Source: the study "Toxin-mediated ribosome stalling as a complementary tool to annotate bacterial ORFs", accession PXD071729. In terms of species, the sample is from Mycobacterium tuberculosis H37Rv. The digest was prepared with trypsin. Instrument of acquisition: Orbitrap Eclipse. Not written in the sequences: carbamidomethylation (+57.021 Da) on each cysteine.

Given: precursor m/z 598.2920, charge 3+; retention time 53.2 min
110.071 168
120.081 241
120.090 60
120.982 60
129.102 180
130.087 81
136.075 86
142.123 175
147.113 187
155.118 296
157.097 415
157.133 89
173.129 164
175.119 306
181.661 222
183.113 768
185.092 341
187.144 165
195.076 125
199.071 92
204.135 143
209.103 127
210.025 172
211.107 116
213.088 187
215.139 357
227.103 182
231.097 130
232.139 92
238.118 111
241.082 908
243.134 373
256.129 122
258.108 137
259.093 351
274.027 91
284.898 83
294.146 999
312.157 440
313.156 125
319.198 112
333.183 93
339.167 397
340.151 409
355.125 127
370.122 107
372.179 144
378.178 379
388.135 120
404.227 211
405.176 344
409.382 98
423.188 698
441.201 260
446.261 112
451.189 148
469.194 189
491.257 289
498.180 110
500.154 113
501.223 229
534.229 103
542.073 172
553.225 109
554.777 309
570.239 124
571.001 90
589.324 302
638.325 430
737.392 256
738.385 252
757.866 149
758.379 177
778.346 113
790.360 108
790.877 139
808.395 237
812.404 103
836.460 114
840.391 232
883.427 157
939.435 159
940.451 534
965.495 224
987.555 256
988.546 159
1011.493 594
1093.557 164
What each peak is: y1 +R 175.119; y2 +G 232.139; y3 +T 333.183; y4 +A 404.227; y5 +S 491.257; y6 +F 638.325; y7 +V 737.392; y8 +V 836.460; y9 +E 965.495; y10 +Q 1093.557; y16 2+ 840.391; b2 +IT 215.139; y16-CH4SO 2+ 808.395; a2 187.144; Imm-H 110.071; Imm-F 120.081
Possible peptides:
1. ITGM[+15.9949]SGHQEVVFSATGR, probability 0.99
Modifications: oxidation on M4
Chemical formula: C75H121N23O26S
Calculated mass: 1791.8574 Da
Bond coverage: 12 of 16
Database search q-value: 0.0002
From protein: DNA topoisomerase 1 (topA, P9WG49)
Protein positions: 444-460
Taxon: Mycobacterium tuberculosis
Precursor neutral mass: 1791.854 Da
Stretches of unproven order: G3-H7